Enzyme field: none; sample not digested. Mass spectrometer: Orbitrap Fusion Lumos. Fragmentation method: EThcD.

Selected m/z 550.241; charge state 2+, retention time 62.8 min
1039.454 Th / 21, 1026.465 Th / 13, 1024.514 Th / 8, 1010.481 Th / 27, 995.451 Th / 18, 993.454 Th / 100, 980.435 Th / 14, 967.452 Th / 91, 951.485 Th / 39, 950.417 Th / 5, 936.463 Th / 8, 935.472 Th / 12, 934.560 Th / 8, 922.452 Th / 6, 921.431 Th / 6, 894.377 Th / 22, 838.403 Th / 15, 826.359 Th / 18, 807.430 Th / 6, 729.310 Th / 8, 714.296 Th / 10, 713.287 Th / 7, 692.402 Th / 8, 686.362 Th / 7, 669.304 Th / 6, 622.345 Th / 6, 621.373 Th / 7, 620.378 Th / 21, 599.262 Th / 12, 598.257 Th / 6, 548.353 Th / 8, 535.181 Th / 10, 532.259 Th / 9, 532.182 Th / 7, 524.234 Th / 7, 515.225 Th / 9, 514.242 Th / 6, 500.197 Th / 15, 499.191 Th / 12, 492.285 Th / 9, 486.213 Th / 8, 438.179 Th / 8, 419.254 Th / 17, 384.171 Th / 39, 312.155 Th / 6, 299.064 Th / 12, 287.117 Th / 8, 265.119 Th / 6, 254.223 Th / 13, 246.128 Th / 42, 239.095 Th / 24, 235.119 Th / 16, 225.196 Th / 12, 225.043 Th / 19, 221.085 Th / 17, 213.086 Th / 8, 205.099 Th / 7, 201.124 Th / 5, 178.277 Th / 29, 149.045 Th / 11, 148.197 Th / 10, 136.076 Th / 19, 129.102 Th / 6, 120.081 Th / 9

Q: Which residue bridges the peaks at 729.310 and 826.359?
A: Between the peaks lies a gap of 97.049, matching proline (P), for which the residue mass is 97.053.

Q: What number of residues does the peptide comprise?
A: Length: 9 residues.

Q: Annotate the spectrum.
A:
ion	m/z
y2	287.117
y3	384.171
y6	729.310
y7	826.359
z4	499.191
z5	598.257
z6	713.287
b8	950.417
c8	967.452
y8-H2O	921.431
z4+H	500.197
z6+H	714.296
a2	246.128
internal-PDV	312.155

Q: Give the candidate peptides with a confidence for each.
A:
- C[Carbamidomethyl]IPDVMPHM - 99%

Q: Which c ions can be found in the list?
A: c8.

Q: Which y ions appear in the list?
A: y2, y3, y6 and y7.

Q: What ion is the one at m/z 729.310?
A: The ion y6 gives the peak at m/z 729.310; it corresponds to the last 6 residues (DVMPHM), charge 1+.

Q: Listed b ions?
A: b8.